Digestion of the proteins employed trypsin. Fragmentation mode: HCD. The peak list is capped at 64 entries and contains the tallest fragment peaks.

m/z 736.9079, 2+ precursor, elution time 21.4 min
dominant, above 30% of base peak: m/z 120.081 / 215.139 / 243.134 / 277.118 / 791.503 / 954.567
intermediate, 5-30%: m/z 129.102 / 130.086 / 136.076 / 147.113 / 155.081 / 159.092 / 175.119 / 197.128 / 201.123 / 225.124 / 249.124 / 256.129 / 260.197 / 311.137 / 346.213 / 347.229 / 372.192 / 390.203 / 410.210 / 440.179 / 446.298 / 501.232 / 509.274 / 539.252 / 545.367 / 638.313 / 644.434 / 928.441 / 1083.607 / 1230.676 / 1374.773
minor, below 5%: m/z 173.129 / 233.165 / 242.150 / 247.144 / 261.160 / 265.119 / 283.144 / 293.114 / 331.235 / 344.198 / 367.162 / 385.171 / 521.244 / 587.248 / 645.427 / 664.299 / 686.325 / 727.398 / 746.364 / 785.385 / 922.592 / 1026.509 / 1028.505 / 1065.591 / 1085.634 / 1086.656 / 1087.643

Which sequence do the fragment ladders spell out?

Precursor m/z 736.9079 at 2+ works out to 1471.801 Da neutral mass.

y ladder, read from the C-terminal end, beginning with water plus a proton (19.018):
y1 147.113: +128.095 = K
y2 260.197: +113.084 = L/I
y3 347.229: +87.032 = S
y4 446.298: +99.069 = V
y5 545.367: +99.069 = V
y6 644.434: +99.067 = V
y7 791.503: +147.069 = F
y8 954.567: +163.064 = Y
y9 1083.607: +129.040 = E
y10 1230.676: +147.069 = F
Mass difference, last y ion to MH+: 242.13 = a gap consistent with E + L/I, or K + N

b ions: N-terminus first, starting mass one proton (1.007):
b2 243.134: +242.127 = a gap consistent with E + L/I, or K + N
b3 390.203: +147.069 = F
b ion 928.441: +538.238 = an unresolved gap

Together the steps give {242.127}FEYFVVVSLK, with each open stretch written as its mass. Mass does not tell L from I, so L stands for either.

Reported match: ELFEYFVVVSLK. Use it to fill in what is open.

242.127 Da is EL, whose residues add up to 242.127.
The peptide's calculated mass is 1471.796 Da.

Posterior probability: 0.99
Assignments: 147.113 -> y1 | 260.197 -> y2 | 347.229 -> y3 | 446.298 -> y4 | 545.367 -> y5 | 644.434 -> y6 | 791.503 -> y7 | 954.567 -> y8 | 1083.607 -> y9 | 1230.676 -> y10 | 243.134 -> b2 | 390.203 -> b3 | 928.441 -> b7 | 129.102 -> y1-H2O | 130.086 -> y1-NH3 | 1065.591 -> y9-H2O | 225.124 -> b2-H2O | 372.192 -> b3-H2O | 501.232 -> b4-H2O | 664.299 -> b5-H2O | 215.139 -> a2 | 173.129 -> SL-CO internal | 201.123 -> SL internal | 233.165 -> LF-CO internal | 247.144 -> FV internal | 249.124 -> FE-CO internal | 261.160 -> LF internal | 265.119 -> EY-CO internal | 277.118 -> FE internal | 283.144 -> YF-CO internal | 293.114 -> EY internal | 311.137 -> YF internal | 346.213 -> FVV internal | 410.210 -> YFV internal | 440.179 -> FEY internal | 509.274 -> YFVV internal | 539.252 -> EYFV internal | 587.248 -> FEYF internal | 120.081 -> imm. F | 136.076 -> imm. Y